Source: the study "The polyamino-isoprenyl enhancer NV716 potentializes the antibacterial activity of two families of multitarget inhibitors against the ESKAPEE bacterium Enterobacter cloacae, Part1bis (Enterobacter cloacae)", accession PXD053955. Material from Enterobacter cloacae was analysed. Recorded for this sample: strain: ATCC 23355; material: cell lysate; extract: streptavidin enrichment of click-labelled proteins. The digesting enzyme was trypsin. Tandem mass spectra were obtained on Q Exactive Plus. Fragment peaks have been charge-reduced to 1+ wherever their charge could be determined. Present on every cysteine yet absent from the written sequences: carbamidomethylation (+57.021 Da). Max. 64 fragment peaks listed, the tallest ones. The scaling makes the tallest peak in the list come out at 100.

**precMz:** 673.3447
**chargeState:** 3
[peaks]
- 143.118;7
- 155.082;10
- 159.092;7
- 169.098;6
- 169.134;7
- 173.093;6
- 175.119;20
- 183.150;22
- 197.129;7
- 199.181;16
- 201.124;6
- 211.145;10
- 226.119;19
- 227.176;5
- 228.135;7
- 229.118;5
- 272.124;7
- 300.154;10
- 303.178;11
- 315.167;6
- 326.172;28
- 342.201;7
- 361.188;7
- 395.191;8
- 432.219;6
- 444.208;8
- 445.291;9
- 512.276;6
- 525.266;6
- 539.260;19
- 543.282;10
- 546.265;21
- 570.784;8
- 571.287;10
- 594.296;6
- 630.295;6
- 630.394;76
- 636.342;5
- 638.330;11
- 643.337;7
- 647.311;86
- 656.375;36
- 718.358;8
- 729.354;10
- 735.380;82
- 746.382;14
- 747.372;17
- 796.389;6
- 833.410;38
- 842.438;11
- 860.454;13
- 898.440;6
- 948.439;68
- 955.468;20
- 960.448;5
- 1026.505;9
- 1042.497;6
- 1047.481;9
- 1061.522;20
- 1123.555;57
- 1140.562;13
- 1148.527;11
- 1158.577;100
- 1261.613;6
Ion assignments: y1+ = 175.119 | y2+ = 303.178 | y3+ = 432.219 | y4+ = 546.265 | y5+ = 647.311 | y6+ = 746.382 | y7+ = 833.410 | y8+ = 948.439 | y9+ = 1061.522 | y10+ = 1158.577 | y11++ = 636.342 | b2+ = 173.093 | b4+ = 315.167 | b5+ = 444.208 | b6+ = 543.282 | b8+ = 747.372 | b9+ = 860.454 | y10-H2O+ = 1140.562 | y10-H2O++ = 570.784 | b2-H2O+ = 155.082 | b3-H2O+ = 226.119 | b6-H2O+ = 525.266 | b8-H2O+ = 729.354 | b9-H2O+ = 842.438 | int. LP-CO = 183.150 | int. VT = 201.124 | int. LP = 211.145 | int. EV = 229.118 | int. AAE = 272.124 | int. AEV = 300.154 | int. PLD = 326.172 | int. PLDSV = 512.276 | y10-H2O++ iso1 = 571.287
Sequence: ATAAEVFGLPLDSVTNEQR (very high)
Elemental formula: C87H140N24O31
Theoretical neutral mass: 2017.0116 Da
Mass error: +0.3 ppm
Bonds covered: 15 of 18
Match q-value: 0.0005
From protein: DNA polymerase I (polA, A0A330G2H9)
Residues: 739-757
Taxon: Enterobacter cloacae
Neutral mass: 2017.012 Da
Order not fixed by the main ion series: A1-T2, F7-G8